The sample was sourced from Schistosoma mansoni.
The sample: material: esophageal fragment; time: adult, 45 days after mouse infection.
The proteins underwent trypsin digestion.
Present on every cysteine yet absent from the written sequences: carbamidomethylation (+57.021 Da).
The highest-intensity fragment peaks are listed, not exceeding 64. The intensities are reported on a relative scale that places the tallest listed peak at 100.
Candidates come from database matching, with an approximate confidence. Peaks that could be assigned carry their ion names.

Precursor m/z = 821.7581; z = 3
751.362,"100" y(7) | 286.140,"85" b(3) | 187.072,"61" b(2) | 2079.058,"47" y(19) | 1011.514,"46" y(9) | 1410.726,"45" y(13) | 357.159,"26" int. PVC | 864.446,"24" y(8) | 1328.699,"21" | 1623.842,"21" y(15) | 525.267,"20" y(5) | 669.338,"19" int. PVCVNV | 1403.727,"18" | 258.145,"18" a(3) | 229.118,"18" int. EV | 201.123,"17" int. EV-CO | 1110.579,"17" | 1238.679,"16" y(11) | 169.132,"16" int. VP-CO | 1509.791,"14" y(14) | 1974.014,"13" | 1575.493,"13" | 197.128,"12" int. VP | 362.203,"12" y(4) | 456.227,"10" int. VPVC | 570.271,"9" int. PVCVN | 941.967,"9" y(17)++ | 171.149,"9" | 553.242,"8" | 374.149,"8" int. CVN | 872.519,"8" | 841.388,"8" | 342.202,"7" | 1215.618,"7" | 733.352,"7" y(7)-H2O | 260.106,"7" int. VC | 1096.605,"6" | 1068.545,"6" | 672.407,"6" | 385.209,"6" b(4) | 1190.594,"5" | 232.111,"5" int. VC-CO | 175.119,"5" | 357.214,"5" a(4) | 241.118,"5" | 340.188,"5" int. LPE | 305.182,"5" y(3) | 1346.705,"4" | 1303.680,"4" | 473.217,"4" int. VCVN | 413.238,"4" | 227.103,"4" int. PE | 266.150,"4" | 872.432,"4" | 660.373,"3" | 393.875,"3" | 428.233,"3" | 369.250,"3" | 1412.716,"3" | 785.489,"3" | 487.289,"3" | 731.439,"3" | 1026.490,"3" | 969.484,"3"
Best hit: GEVVPVCVNVGDKVFLPEYGGTK
Confidence: confident, 99%
Mods: only the fixed ones
Theoretical neutral mass: 2462.2515 Da
Error: +0.4 ppm
Intensity explained: 77%
Protein match: 10 kDa heat shock protein, mitochondrial (G4VML2)
Residues: 58-80
Neutral mass: 2462.252 Da